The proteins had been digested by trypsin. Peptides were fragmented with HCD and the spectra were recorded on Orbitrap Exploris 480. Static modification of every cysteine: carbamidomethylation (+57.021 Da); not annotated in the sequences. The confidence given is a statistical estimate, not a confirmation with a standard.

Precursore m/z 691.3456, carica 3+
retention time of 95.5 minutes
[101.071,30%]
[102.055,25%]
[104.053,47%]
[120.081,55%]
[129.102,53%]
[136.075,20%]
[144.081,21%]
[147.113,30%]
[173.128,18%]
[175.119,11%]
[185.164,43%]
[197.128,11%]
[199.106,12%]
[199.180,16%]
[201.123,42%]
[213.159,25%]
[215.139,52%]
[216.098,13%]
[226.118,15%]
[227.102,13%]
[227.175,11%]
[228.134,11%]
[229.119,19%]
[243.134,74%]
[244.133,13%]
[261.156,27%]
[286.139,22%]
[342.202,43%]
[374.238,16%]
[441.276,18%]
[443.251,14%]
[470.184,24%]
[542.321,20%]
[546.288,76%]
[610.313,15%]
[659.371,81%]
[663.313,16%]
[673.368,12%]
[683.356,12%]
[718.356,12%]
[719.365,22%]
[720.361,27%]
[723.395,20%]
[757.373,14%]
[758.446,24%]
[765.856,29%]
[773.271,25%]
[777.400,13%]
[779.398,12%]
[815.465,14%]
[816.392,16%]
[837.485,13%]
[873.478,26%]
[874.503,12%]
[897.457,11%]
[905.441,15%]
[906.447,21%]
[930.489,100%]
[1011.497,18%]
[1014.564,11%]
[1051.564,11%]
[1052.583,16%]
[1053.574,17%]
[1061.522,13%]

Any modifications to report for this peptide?
No.

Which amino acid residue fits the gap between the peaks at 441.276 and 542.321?
For a gap of 101.045, the match is threonine (T), with residue mass 101.048.

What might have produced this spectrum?
  LEVVTPEENMGDVIGDLNK [0.99]

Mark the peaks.
m/z 102.055: imm(E)
m/z 104.053: imm(M)
m/z 129.102: y1-H2O
m/z 147.113: y1
m/z 173.128: internal VT-CO
m/z 185.164: internal VI-CO
m/z 199.106: internal TP
m/z 201.123: internal VT
m/z 213.159: internal VI
m/z 215.139: a2
m/z 227.102: internal PE
m/z 228.134: internal LN
m/z 229.119: internal EV
m/z 243.134: b2
m/z 244.133: y2-NH3
m/z 261.156: y2
m/z 286.139: internal IGD
m/z 342.202: b3
m/z 374.238: y3
m/z 441.276: b4
m/z 470.184: internal PEEN
m/z 542.321: b5
m/z 546.288: y5
m/z 659.371: y6
m/z 758.446: y7
m/z 765.856: y14++
m/z 816.392: y15++
m/z 873.478: y8
m/z 897.457: b8
m/z 906.447: y17-H2O++
m/z 930.489: y9
m/z 1011.497: b9
m/z 1061.522: y10
Further peaks fit a co-eluting peptide: RPMPQLISQIELAAMQDK (3+), giving b5 610.313, y6 663.313, b6 723.395, y8 905.441